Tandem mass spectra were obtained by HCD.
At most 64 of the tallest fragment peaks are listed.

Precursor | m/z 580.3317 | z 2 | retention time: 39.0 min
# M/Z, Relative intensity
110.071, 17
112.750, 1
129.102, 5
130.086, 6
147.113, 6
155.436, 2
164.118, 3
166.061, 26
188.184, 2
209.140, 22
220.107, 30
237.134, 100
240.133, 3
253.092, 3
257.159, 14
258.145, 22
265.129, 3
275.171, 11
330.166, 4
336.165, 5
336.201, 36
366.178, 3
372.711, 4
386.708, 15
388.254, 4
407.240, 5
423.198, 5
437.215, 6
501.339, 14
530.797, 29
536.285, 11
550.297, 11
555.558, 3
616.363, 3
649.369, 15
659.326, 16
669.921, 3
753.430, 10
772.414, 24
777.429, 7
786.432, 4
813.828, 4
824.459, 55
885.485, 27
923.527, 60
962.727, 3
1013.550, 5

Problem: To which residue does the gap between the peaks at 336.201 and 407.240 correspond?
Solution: Taking the difference yields 71.039, in agreement with alanine (A), residue mass 71.037.

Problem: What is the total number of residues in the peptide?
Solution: A total of 10 residues.

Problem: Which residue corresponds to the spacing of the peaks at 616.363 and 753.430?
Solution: The residue mass of histidine (H) is 137.059, which matches the gap of 137.067.

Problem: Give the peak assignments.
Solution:
immonium H	110.071
y(1)-H2O	129.102
y(1)-NH3	130.086
y(1)	147.113
a(2)	209.140
b(2)	237.134
int HD	253.092
y(2)-H2O	257.159
y(2)-NH3	258.145
y(2)	275.171
b(6)^2	330.166
b(3)	336.201
int HDL	366.178
b(7)^2	386.708
y(3)	388.254
b(4)	407.240
int VAHD	423.198
int AHDL	437.215
y(4)	501.339
y(9)^2	530.797
y(5)	616.363
b(6)	659.326
y(6)	753.430
b(7)	772.414
y(7)	824.459
b(8)	885.485
y(8)	923.527
b(9)	1013.550

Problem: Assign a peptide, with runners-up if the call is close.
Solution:
1. VHVAHDLIQK, probability 0.99

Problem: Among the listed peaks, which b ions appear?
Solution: b2, b3, b4, b6, b7, b8 and b9.

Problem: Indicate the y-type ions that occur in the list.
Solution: y1, y2, y3, y4, y5, y6, y7, y8 and y9.